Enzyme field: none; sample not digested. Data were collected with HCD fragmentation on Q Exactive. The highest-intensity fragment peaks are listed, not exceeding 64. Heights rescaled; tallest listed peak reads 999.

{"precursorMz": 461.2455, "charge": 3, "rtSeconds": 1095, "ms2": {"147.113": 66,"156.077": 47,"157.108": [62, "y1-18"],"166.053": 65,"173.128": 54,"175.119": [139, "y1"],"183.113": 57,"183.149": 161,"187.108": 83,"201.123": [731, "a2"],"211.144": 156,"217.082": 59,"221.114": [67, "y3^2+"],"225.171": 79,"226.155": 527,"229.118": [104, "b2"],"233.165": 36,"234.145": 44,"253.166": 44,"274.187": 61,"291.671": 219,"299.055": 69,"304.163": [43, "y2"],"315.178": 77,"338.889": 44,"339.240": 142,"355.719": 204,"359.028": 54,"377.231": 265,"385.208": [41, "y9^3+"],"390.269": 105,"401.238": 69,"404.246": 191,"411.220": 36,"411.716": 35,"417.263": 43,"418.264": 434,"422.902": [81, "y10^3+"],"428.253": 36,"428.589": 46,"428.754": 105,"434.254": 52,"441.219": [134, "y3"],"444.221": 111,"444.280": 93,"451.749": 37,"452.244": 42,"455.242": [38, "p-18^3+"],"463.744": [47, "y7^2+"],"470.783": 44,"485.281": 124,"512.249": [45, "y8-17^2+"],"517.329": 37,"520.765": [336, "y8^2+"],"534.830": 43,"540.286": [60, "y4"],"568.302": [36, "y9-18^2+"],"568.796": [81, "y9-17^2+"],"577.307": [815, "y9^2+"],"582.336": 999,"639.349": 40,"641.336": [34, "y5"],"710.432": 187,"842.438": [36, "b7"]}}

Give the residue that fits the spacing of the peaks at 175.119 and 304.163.
Delta = 129.044; match: glutamate (E) (residue mass 129.043).

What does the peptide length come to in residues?
11 amino acid residues.

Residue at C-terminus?
R = arginine.

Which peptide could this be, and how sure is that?
DLINRETVHER
Certainty: confident
Other contenders: nothing close